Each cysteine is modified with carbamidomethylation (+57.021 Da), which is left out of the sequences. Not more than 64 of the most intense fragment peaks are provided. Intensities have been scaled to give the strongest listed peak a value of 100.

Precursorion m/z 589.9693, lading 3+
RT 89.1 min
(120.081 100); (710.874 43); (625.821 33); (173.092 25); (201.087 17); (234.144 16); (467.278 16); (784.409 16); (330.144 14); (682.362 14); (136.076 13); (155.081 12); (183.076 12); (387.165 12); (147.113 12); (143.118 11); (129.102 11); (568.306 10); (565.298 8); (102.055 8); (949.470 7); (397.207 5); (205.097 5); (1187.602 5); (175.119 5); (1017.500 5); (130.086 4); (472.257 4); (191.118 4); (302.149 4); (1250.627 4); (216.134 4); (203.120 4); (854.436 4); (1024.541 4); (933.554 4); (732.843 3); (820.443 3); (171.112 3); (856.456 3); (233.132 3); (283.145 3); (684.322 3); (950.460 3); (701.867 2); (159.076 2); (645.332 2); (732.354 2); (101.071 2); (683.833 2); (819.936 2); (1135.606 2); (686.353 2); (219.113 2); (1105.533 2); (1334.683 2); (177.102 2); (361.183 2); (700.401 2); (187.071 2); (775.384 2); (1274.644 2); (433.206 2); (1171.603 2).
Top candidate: EAFGIDSDIRVPAYSK - 0.99
Monoisotopic mass: 1766.8839 Da
Error: +1.2 ppm
Cleavages seen: 10 of 15
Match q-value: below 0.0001
Neutral mass: 1766.886 Da
Peak labels: imm. F (120.081) | y13++ (710.874) | y11++ (625.821) | a2 (173.092) | b2 (201.087) | y2 (234.144) | y8++ (467.278) | y14++ (784.409) | b3-H2O (330.144) | y12++ (682.362) | imm. Y (136.076) | b2-H2O (183.076) | b4-H2O (387.165) | y1 (147.113) | GI-CO internal (143.118) | y1-H2O (129.102) | y10++ (568.306) | y5 (565.298) | a1 (102.055) | y3 (397.207) | FG internal (205.097) | y1-NH3 (130.086) | AF-CO internal (191.118) | y11 (1250.627) | y2-H2O (216.134) | y8 (933.554) | GI internal (171.112) | y13-H2O++ (701.867) | y10 (1135.606) | b13++ (686.353) | AF internal (219.113) | FG-CO internal (177.102) | FGID internal (433.206)

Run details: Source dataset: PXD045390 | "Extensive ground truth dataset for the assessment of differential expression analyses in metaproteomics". For digestion, trypsin was used. Spectra were recorded on Orbitrap Exploris 480 using HCD fragmentation.